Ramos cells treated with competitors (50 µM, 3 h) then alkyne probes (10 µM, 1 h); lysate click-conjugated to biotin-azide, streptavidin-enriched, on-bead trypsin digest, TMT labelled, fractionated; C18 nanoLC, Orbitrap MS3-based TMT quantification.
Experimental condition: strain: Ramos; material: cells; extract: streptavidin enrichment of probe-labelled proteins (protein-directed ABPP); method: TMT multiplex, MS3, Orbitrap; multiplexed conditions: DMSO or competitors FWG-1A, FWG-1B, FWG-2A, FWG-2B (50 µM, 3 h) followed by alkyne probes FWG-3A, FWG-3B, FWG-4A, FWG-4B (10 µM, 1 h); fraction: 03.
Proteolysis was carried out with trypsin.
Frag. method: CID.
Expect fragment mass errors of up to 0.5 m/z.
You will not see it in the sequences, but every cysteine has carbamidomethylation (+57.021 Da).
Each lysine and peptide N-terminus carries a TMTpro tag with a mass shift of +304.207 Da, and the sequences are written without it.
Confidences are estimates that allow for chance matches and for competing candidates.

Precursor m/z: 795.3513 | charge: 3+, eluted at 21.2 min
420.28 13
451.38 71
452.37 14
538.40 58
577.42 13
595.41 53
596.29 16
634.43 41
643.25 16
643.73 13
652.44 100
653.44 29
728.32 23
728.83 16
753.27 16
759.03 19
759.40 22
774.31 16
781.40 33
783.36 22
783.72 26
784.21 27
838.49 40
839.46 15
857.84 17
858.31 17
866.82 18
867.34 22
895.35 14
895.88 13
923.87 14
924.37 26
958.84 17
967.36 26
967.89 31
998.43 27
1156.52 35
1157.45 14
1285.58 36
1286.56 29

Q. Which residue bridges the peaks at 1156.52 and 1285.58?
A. Between the peaks lies a gap of 129.06, matching glutamate (E), for which the residue mass is 129.04.

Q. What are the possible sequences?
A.
* DCSNGCSAECTGEGGSK, 99%

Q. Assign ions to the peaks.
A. 420.28 (b1), 451.38 (y1), 452.37 (y1 13C), 538.40 (y2), 577.42 (y3-H2O), 595.41 (y3), 596.29 (y3 13C), 634.43 (b9-H2O++ or y4-H2O), 643.25 (b9++), 652.44 (y4), 653.44 (y4 13C), 781.40 (b4 or y5), 838.49 (y6), 839.46 (y6 13C), 857.84 (b13-H2O++), 866.82 (b13++), 895.35 (b14++), 923.87 (b15++), 967.36 (b16++), 998.43 (b6), 1156.52 (b8), 1157.45 (b8 13C), 1285.58 (b9), 1286.56 (b9 13C)

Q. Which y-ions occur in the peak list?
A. y1, y2, y3, y4 and y6.